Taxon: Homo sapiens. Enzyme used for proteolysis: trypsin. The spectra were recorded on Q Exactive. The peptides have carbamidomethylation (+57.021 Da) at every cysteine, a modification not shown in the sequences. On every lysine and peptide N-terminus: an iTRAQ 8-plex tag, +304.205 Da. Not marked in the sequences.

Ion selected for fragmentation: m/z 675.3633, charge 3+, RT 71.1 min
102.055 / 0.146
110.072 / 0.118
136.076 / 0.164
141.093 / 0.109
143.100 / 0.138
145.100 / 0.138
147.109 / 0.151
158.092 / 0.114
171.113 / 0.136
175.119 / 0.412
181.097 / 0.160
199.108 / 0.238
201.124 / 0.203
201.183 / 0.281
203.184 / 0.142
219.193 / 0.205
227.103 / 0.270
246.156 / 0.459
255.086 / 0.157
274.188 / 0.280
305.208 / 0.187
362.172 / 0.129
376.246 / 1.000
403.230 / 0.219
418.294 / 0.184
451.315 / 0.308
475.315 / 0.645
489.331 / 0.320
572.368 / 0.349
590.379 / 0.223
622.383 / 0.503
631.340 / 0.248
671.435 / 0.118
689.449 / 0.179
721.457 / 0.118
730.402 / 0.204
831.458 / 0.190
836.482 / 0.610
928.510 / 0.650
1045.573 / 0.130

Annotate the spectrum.
175.119 y1
246.156 y2
181.097 y3^2
376.246 b1
489.331 b2
590.379 b3
689.449 b4
158.092 y1-17
572.368 b3-18
671.435 b4-18
102.055 immonium E

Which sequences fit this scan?
ALTVPELTQQMFDAR
Certainty: high, 99%

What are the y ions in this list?
y1, y2 and y3.

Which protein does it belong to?
Tubulin beta-6 chain (TUBB6, Q9BUF5), residues 283 to 297.

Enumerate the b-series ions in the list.
b1, b2, b3 and b4.